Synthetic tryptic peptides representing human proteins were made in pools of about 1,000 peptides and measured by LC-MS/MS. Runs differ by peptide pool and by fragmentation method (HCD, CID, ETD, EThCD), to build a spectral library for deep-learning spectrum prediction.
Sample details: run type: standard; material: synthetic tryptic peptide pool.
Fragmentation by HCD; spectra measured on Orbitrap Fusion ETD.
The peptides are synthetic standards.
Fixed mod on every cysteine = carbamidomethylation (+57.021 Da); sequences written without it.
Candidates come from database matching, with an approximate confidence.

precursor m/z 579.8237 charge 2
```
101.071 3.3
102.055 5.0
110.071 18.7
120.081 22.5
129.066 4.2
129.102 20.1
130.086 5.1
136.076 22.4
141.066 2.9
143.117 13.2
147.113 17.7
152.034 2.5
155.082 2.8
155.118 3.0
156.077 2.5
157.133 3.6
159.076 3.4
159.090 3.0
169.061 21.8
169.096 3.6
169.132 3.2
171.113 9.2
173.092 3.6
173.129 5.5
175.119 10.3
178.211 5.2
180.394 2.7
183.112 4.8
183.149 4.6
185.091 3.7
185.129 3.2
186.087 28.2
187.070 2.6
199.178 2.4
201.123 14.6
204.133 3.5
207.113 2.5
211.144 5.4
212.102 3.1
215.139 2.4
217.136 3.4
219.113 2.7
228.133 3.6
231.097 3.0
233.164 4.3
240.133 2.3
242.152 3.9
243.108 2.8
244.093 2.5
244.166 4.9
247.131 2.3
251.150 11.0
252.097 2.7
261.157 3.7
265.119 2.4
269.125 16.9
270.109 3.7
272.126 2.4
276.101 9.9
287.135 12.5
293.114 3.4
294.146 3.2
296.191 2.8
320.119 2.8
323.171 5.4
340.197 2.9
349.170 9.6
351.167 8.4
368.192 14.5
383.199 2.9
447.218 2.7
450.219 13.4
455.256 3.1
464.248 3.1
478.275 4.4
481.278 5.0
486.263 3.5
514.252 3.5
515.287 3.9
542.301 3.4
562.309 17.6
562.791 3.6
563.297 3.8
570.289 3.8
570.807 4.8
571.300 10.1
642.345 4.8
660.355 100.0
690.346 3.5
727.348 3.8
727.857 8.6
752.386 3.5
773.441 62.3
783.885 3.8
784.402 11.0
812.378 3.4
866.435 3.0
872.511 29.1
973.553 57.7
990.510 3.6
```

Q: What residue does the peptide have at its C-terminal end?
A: Lysine, i.e. K.

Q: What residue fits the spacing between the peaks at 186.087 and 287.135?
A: Gap: 101.048 | Match: threonine (T) | Residue mass: 101.048

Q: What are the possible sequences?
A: GQTVLPLTSDK
Confidence in the match: 0.99
Other contenders: -

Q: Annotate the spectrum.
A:
147.113 y1+ +K
349.170 y3+ +SD
450.219 y4+ +T
563.297 y5+ +L
660.355 y6+ +P
773.441 y7+ +L
872.511 y8+ +V
973.553 y9+ +T
186.087 b2+ +GQ
287.135 b3+ +T
129.102 y1-H2O+
130.086 y1-NH3+
642.345 y6-H2O+
478.275 y9-H2O++
542.301 y10-H2O++
169.061 b2-NH3+
269.125 b3-H2O+
270.109 b3-NH3+
368.192 b4-H2O+
481.278 b5-H2O+
570.807 p-H2O++
571.300 p-NH3++
173.129 int. TV-CO
183.112 int. TV-H2O
183.149 int. LP-CO
201.123 int. TV
211.144 int. LP
215.139 int. LT
514.252 int. PLTSD
101.071 immonium Q

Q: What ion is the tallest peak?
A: m/z 660.355 is due to y6+, that is, the last 6 residues (PLTSDK), charge 1+.

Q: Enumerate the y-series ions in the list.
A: y1, y3, y4, y5, y6, y7, y8 and y9.